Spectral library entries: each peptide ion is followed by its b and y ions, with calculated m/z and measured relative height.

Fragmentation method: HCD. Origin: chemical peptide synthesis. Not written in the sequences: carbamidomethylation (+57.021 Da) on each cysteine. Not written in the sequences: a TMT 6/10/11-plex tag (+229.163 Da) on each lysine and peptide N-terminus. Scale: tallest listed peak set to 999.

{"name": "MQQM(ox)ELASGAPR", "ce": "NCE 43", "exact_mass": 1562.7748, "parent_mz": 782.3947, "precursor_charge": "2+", "mz_values": [1006.490,893.406,800.426,764.363,671.383,617.328,558.299,489.269,487.262,400.230,361.211,343.209,272.172,175.119], "intensity_values": [16,95,222,32,428,523,238,793,190,349,999,143,476,396], "annotation": ["b6","b5","y8","b4","y7","b3","y6","b2","y5","y4","b1","y3","y2","y1"]}

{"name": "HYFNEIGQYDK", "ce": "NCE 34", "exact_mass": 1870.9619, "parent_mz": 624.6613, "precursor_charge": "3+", "mz_values": [1218.610,1090.552,1033.530,952.530,920.446,839.446,791.404,782.425,677.361,654.366,545.780,530.292,517.269,491.303,460.727,396.206,376.276,367.229,339.184,327.687,265.650,246.155], "intensity_values": [20,90,50,40,440,579,220,100,260,669,40,350,70,609,999,649,639,320,120,30,50,200], "annotation": ["b8","b7","b6","y6","b5","y5","b4","y4","b3","y3","b7 2+","b2","b6 2+","y2","b5 2+","b4 2+","y1","b1","b3 2+","y3 2+","b2 2+","y2 2+"]}

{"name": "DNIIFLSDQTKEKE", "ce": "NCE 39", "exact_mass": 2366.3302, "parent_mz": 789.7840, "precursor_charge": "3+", "mz_values": [1682.937,1535.868,1422.784,1335.752,1275.678,1220.725,1147.620,1092.667,1032.593,1012.077,991.619,945.561,932.017,898.514,867.496,841.972,832.477,768.438,711.896,685.408,668.380,634.361,610.866,572.324,546.837,505.318,496.313,459.240,345.197,253.163,148.060], "intensity_values": [40,40,110,20,20,30,120,40,60,30,70,110,20,70,20,100,370,70,60,649,70,170,310,999,70,310,50,999,939,50,30], "annotation": ["y10","y9","y8","y7","b9","y6","b8","y5","b7","y13 2+","y4","b6","b12 2+","y11 2+","b11 2+","y10 2+","b5","y9 2+","y8 2+","b4","y7 2+","y3","y6 2+","b3","y5 2+","y2","y4 2+","b2","b1","y2 2+","y1"]}

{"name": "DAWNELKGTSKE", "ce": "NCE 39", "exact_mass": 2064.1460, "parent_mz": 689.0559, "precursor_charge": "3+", "mz_values": [1107.677,958.483,860.985,845.399,825.467,780.925,750.419,737.409,732.427,716.357,693.398,686.885,675.406,658.374,610.884,602.314,592.350,554.342,505.318,416.234,345.197], "intensity_values": [51,139,101,417,76,38,480,25,126,329,114,38,89,114,164,240,177,114,126,557,999], "annotation": ["y6","b6","y11 2+","b5","y10 2+","b10 2+","y5","b9 2+","y9 2+","b4","y4","b8 2+","y8 2+","b7 2+","y7 2+","b3","y3","y6 2+","y2","b2","b1"]}

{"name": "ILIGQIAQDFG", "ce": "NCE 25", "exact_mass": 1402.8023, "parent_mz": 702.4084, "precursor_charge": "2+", "mz_values": [1181.709,1066.682,938.624,867.586,754.502,626.444,569.422,537.230,466.193,456.338,343.254,338.135,223.108], "intensity_values": [300,180,659,849,999,70,320,60,110,150,80,130,320], "annotation": ["b9","b8","b7","b6","b5","b4","b3","y5","y4","b2","b1","y3","y2"]}

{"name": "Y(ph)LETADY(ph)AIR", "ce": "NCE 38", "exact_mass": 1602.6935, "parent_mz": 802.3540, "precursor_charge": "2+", "mz_values": [1429.589,1316.505,1245.468,1131.508,1018.424,1002.438,889.382,887.411,816.374,788.334,717.297,715.327,602.270,586.284,473.200,288.203,175.119], "intensity_values": [80,60,90,130,60,529,210,110,150,140,90,300,769,220,500,130,999], "annotation": ["b9","b8","b7","y9","y8","b6","y7","b5","b4","y6","y5","b3","y4","b2","b1","y2","y1"]}